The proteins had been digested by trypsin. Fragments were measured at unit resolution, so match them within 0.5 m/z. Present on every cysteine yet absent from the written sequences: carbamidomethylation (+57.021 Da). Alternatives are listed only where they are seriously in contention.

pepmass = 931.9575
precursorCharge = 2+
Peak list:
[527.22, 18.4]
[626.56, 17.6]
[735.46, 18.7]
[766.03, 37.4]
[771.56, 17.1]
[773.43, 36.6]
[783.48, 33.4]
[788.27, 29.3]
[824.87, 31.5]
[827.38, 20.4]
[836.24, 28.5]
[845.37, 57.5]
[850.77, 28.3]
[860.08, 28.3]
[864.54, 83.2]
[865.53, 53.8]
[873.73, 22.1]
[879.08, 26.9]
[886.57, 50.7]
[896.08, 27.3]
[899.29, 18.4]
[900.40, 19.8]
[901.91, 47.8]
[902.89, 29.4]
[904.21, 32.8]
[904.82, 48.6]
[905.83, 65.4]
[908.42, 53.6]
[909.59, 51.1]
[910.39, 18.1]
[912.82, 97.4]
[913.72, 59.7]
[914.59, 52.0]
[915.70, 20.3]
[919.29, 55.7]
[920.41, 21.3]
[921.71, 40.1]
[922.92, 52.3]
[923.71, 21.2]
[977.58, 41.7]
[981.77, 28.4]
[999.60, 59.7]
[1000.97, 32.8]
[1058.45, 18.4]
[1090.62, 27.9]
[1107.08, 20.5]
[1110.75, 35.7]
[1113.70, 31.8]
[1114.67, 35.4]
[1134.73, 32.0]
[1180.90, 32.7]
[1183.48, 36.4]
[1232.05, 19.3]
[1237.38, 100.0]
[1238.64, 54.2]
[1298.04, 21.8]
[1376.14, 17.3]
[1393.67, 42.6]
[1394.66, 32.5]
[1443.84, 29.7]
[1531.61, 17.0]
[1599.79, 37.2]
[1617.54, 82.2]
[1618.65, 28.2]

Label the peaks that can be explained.
b6 at 527.22, b7 at 626.56, y14^2+ at 766.03, b8 at 773.43, y8 at 864.54, y8 isotope at 865.53, b9 at 886.57, p-H2O^2+ at 922.92, y9 at 977.58, b10 at 999.60, y10 at 1090.62, b11 at 1113.70, y13 at 1393.67, y13 isotope at 1394.66, b16-H2O at 1599.79

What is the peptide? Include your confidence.
SSGTHGVFLLNSNGMDVK - very strong, 99%

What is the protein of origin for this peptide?
Probable alpha/beta-glucosidase agdC (M408DRAFT_328656, A0A0C2XLJ6), residues 202 to 219.

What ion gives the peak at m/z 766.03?
At m/z 766.03 the ion is y14^2+, which denotes the last 14 residues (HGVFLLNSNGMDVK), charge 2+.

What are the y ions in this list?
y8, y9, y10, y13 and y14.

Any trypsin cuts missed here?
Zero missed sites.